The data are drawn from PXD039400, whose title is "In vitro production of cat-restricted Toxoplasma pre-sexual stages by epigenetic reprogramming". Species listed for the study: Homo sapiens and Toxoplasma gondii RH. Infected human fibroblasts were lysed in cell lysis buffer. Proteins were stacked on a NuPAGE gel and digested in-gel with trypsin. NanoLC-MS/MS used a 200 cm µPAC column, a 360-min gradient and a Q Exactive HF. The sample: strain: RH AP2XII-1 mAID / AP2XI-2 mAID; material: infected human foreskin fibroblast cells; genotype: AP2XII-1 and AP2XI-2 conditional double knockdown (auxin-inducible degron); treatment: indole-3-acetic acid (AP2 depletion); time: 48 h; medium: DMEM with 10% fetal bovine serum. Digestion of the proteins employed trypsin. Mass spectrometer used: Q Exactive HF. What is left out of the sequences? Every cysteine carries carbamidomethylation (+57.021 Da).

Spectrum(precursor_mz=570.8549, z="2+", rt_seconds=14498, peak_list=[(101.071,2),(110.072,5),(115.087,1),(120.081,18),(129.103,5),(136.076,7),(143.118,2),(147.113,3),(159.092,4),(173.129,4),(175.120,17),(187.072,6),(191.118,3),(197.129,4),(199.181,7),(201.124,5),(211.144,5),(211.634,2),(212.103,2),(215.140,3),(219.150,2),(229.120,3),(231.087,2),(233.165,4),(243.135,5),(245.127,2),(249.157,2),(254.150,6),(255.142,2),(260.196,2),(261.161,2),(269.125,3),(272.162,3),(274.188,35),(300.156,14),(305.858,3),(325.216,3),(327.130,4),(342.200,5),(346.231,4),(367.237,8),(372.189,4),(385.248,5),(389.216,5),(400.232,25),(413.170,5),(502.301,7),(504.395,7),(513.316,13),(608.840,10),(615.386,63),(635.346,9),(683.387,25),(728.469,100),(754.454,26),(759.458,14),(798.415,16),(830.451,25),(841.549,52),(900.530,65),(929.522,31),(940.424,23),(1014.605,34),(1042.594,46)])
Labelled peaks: 175.120 = y1+ +R, 274.188 = y2+ +V, 389.216 = y3+ +D, 502.301 = y4+ +L, 615.386 = y5+ +L, 728.469 = y6+ +I, 841.549 = y7+ +I, 187.072 = b2+ +EG, 300.156 = b3+ +L, 372.189 = y3-NH3+, 272.162 = a3+
Candidates: {"EGLIILLDVR": "99%"}
Mods: none | Chemical formula: C52H93N13O15 | Theoretical neutral mass: 1139.6914 Da | Precursor error: +3.4 ppm | Precursor neutral mass: 1139.695 Da